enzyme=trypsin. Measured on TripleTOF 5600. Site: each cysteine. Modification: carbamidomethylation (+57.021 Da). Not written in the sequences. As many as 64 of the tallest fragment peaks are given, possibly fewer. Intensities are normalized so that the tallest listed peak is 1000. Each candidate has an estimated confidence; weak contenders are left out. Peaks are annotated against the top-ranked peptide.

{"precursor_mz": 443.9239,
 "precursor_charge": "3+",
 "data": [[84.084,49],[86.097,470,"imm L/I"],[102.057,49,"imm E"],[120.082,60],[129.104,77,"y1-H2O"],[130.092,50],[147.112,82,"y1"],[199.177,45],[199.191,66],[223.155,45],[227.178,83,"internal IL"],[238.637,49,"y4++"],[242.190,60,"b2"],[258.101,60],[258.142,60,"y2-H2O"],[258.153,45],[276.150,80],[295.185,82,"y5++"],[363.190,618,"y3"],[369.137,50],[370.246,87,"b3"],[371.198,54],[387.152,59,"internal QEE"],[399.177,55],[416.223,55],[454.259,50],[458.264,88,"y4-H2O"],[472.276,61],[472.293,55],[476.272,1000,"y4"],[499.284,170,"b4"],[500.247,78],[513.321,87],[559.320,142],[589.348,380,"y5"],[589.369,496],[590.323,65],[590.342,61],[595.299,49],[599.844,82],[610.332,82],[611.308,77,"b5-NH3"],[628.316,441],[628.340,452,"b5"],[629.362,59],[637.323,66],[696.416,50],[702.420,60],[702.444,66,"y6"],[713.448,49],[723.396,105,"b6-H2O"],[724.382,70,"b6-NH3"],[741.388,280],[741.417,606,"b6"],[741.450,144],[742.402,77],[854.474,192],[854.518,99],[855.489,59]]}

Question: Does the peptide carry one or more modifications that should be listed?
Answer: Negative.

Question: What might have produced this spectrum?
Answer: {"KLQEEILLSEK": "99%"}

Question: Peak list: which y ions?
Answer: y1, y3, y4, y5 and y6.